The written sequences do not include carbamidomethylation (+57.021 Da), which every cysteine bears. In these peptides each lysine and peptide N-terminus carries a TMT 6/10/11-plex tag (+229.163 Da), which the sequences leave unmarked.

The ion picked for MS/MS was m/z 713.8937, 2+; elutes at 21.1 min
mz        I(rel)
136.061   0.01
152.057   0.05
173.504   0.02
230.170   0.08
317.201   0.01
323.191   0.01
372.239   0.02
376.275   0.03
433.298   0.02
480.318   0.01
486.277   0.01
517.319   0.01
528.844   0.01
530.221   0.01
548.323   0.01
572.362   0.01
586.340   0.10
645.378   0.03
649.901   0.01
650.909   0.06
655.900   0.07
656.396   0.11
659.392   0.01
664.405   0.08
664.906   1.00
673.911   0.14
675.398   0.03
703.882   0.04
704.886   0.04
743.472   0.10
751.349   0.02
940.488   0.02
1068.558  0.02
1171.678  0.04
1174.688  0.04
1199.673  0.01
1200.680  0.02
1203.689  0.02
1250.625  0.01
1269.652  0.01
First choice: SSLS[Phospho]PGRGK, 98%
Modified residues: phosphorylation on S4; Elemental formula: C52[13C]8H106N15[15N]2O20P; Share of listed intensity explained: 60%; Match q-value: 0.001; Source protein: Probable ATP-dependent RNA helicase DDX23 (DDX23, Q9BUQ8); Species: Homo sapiens; Precursor neutral mass: 1425.773 Da; Order not fixed by the main ion series: S2-L3, P5-R7
Explained peaks:
230.170,intact tag
317.201,b1
372.239,y5 2+
376.275,y1
433.298,y2
517.319,b3
586.340,b4-H3PO4
664.906,parent-H3PO4 2+
704.886,parent-H2O 2+
743.472,y5

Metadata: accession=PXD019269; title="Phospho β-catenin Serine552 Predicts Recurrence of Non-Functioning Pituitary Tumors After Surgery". The material is from Homo sapiens. Sample conditions: material: pituitary tumour tissue; clinical group: non-functioning pituitary tumour; extract: TiO2 phosphopeptide enrichment; tmt channels: non-invasive/non-recurrent (126), invasive (127, 129), recurrent (130); fraction: bRPLC fraction 6. The sample was digested using trypsin. Instrument: LTQ Orbitrap (fragmentation by HCD).